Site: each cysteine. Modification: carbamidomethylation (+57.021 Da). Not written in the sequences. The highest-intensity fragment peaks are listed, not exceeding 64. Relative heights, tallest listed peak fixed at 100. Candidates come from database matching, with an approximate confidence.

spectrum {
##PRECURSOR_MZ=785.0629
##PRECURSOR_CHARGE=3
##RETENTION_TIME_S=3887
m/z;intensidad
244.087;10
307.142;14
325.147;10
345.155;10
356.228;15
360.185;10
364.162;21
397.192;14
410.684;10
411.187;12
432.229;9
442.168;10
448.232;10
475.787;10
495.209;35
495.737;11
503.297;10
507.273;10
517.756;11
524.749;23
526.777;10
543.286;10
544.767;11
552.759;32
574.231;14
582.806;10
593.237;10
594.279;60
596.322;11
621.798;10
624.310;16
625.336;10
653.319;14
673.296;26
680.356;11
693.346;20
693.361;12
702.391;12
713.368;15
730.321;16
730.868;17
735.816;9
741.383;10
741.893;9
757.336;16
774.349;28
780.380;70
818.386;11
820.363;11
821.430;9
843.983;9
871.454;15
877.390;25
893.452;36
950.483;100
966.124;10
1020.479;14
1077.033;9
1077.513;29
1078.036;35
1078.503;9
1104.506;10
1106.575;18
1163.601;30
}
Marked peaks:
- 307.14: y2
- 364.16: y3
- 495.21: y4
- 543.29: b6
- 574.23: internal-PGSTCA
- 594.28: y5
- 693.35: y6
- 774.35: b8
- 780.38: y7
- 893.45: y8
- 950.48: y9
- 1020.48: b10
- 1077.03: y22^2+
- 1077.51: b11
- 1106.58: y11
- 1163.60: y12
Sequence: VTPGSTCAVFGLGGVGLSVVMGCK
Confidence: confident, 99%
Other candidates: none
Modifications: only the fixed ones; Elemental formula: C101H169N27O31S3; Calculated monoisotopic mass: 2352.1640 Da; Mass error: +1.2 ppm; Intensity explained: 45%; Bond coverage: 15 of 23

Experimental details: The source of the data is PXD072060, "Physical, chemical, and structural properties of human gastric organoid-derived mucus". Species listed for the study: Homo sapiens and Sus scrofa domesticus. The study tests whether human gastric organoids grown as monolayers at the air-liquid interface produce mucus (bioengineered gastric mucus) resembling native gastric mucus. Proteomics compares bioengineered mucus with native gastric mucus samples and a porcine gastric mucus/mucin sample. The proteins had been digested by trypsin. Spectra were acquired on Bruker Daltonics timsTOF series.